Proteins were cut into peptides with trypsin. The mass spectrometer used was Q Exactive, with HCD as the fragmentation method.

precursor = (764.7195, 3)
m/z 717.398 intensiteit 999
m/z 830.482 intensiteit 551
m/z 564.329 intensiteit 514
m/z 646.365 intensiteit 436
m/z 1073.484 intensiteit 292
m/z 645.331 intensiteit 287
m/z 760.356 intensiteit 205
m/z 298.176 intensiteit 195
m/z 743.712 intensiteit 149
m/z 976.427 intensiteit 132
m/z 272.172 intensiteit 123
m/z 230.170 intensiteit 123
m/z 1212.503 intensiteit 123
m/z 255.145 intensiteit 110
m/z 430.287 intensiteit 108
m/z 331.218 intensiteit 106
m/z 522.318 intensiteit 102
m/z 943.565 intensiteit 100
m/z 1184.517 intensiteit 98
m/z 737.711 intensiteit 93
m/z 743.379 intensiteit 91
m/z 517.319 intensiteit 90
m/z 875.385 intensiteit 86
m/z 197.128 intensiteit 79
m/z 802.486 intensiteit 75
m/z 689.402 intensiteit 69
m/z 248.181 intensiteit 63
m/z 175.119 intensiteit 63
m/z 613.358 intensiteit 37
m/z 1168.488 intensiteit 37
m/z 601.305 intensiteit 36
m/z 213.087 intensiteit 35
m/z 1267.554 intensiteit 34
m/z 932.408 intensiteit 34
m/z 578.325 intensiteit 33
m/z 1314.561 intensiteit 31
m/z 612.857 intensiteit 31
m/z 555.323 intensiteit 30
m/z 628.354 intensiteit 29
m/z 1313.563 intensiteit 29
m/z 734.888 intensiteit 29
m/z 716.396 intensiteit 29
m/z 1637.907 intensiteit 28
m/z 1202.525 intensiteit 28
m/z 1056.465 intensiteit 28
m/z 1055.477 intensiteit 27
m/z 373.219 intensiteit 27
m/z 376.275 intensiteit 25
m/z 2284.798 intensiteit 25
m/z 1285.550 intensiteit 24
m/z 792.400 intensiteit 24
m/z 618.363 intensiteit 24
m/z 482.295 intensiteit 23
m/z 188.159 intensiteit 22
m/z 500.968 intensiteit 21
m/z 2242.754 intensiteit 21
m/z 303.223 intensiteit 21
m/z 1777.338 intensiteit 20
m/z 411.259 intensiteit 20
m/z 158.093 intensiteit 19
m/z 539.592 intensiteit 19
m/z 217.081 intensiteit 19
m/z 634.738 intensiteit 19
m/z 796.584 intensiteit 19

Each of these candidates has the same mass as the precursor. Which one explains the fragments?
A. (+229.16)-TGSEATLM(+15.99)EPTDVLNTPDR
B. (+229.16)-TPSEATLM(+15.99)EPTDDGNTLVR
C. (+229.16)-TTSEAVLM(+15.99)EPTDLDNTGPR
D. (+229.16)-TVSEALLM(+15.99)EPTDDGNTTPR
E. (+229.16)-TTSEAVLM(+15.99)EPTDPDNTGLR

D, i.e. (+229.16)-TVSEALLM(+15.99)EPTDDGNTTPR. b and y ions matched to peaks: 2 for A, 2 for B, 3 for C, 16 for D and 2 for E.

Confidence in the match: very likely
Assigned peaks: [(158.093, "y(1)-NH3+"), (175.119, "y(1)+"), (217.081, "internal-SE"), (230.170, "cleaved tag"), (255.145, "y(2)-NH3+"), (272.172, "y(2)+"), (303.223, "a(1)+"), (331.218, "b(1)+"), (373.219, "y(3)+"), (430.287, "b(2)+"), (517.319, "b(3)+"), (618.363, "a(4)+"), (628.354, "b(4)-H2O+"), (645.331, "y(6)+"), (646.365, "b(4)+"), (689.402, "a(5)+"), (717.398, "b(5)+"), (743.379, "prec-CH4SO+++"), (743.712, "prec-CH4SO+++ iso1"), (760.356, "y(7)+"), (802.486, "a(6)+"), (830.482, "b(6)+"), (875.385, "y(8)+"), (943.565, "b(7)+"), (976.427, "y(9)+"), (1055.477, "y(10)-H2O+"), (1056.465, "y(10)-NH3+"), (1073.484, "y(10)+"), (1184.517, "y(11)-H2O+"), (1202.525, "y(11)+")]